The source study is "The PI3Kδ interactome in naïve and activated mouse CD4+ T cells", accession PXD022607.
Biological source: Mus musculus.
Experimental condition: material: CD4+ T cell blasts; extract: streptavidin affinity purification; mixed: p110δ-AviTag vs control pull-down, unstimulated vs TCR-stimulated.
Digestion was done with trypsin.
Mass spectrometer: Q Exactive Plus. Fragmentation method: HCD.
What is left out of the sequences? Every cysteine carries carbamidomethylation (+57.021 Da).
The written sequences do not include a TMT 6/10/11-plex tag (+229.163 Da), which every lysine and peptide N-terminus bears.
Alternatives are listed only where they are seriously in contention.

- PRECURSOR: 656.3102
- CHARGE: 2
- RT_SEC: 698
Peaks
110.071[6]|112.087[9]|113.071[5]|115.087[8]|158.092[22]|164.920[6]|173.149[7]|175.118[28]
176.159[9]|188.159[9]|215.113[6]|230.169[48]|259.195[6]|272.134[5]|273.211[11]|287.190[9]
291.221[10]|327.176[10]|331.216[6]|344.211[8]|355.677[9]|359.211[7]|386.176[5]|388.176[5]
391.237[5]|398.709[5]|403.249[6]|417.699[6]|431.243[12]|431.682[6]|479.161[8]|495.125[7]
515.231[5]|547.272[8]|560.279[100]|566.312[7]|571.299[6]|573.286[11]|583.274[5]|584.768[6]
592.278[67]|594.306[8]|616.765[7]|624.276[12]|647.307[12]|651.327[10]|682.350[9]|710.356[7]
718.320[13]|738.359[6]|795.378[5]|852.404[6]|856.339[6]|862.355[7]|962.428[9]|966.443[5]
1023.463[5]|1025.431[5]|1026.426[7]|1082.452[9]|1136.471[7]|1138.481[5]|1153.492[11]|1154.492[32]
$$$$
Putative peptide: GGSYGSGGGGGGGR
Estimated confidence: high, 99%
Molecular formula: C49[13C]4H83N18[15N]O20
Theoretical neutral mass: 1310.6166 Da
Backbone bonds with an ion: 11 of 13
From protein: Keratin, type II cytoskeletal 1 (KRT1, P04264)
Location: 536-549
Measured neutral mass: 1310.606 Da
Residues whose order the peaks leave open: none
Fragment matches: immonium R-NH3 (112.087) | y_1-NH3 (158.092) | y_1 (175.118) | y_2-NH3 (215.113) | cleaved tag (230.169) | a_1 (259.195) | y_3-NH3 (272.134) | b_1 (287.190) | b_2 (344.211) | y_5-NH3 (386.176) | a_3 (403.249) | b_3 (431.243) | a_4 (566.312) | b_4 (594.306) | precursor-H2O²⁺ (647.307) | b_5 (651.327) | y_10 (718.320) | b_6 (738.359) | b_7 (795.378) | b_8 (852.404) | b_10 (966.443) | b_11 (1023.463) | y_13 (1025.431)